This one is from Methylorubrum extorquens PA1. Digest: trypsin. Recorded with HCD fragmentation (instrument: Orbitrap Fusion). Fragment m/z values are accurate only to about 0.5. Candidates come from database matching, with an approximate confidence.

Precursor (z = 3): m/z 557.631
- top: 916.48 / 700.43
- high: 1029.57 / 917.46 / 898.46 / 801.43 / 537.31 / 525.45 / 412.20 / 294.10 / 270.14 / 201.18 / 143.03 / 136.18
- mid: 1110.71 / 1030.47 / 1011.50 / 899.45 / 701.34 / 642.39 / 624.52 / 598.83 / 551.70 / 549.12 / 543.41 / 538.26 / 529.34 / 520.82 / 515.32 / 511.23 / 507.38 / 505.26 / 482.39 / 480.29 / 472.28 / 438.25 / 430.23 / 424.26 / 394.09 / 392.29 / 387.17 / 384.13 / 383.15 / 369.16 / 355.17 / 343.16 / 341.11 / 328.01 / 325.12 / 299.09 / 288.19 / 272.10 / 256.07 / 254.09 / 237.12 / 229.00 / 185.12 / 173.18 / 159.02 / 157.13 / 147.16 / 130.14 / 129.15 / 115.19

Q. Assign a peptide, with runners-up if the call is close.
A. AALSSIVLDTYGWFK
P(correct): 99%

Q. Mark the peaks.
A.
a2: 115.19
y1-H2O: 129.15
y1-NH3: 130.14
imm Y: 136.18
b2: 143.03
y1: 147.16
imm W: 159.02
b3: 256.07
y2: 294.10
b4: 343.16
b5-H2O: 412.20
b5: 430.23
y3: 480.29
y8^2 or a6: 515.32
y4: 537.31
y4+i: 538.26
b6: 543.41
precursor-H2O^3: 551.70
b7: 642.39
y5: 700.43
y5+i: 701.34
y6: 801.43
y7: 916.48
y7+i: 917.46
y8-H2O: 1011.50
y8: 1029.57
y8+i: 1030.47